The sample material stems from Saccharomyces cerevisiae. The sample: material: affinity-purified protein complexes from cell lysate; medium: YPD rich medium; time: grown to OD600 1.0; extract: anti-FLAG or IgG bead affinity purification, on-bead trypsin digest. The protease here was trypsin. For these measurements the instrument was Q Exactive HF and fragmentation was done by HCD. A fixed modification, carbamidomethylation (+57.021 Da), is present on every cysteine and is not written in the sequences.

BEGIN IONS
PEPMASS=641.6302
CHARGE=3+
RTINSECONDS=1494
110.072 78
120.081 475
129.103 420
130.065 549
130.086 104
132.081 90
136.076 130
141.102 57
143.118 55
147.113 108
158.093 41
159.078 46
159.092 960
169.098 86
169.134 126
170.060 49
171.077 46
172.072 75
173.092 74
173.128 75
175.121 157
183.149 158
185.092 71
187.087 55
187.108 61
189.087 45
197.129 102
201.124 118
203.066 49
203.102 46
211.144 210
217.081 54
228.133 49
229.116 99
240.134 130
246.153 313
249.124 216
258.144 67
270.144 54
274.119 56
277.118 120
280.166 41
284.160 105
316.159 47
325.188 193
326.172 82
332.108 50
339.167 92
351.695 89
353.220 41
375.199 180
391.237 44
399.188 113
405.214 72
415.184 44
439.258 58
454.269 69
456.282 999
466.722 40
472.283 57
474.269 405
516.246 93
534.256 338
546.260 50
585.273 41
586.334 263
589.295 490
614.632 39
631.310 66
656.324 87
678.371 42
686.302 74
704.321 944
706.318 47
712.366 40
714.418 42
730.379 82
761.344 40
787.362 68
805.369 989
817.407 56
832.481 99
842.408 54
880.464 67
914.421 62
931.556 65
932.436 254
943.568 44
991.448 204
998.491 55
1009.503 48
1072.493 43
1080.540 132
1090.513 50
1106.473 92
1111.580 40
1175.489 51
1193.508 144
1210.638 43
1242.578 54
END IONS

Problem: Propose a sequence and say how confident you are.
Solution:
- FEKEPVSDWTDDVEAR	99%

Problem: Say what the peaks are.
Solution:
- Imm-F, 120.08
- y1-17, 158.09
- Imm-W, 159.09
- internal-VS-18, 169.10
- internal-PV-28, 169.13
- y1, 175.12
- internal-VS, 187.11
- internal-TD-28, 189.09
- internal-PV, 197.13
- internal-VE-28, 201.12
- internal-SD, 203.07
- internal-TD, 217.08
- internal-VE, 229.12
- internal-EK-18, 240.13
- a2, 249.12
- internal-EK, 258.14
- b2, 277.12
- internal-PVS, 284.16
- b5^2, 316.16
- internal-EPV, 326.17
- internal-TDD, 332.11
- y3, 375.20
- internal-PVSD, 399.19
- b3, 405.21
- internal-DVEA, 415.18
- internal-KEPV, 454.27
- b8^2, 466.72
- y4, 474.27
- b4-18, 516.25
- b4, 534.26
- y5, 589.30
- b5, 631.31
- y6, 704.32
- b6-18, 712.37
- b6, 730.38
- y7-18, 787.36
- y7, 805.37
- b7, 817.41
- b8-18, 914.42
- b8, 932.44
- y8, 991.45
- y9, 1106.47
- y10-18, 1175.49
- y10, 1193.51

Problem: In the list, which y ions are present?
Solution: y1, y3, y4, y5, y6, y7, y8, y9 and y10.

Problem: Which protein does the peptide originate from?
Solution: Pyruvate kinase 1 (CDC19, P00549), residues 444 to 459.

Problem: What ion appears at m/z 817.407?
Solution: m/z 817.407, ion b7, the first 7 residues (FEKEPVS), charge 1+.

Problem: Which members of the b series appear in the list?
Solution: b2, b3, b4, b5, b6, b7 and b8.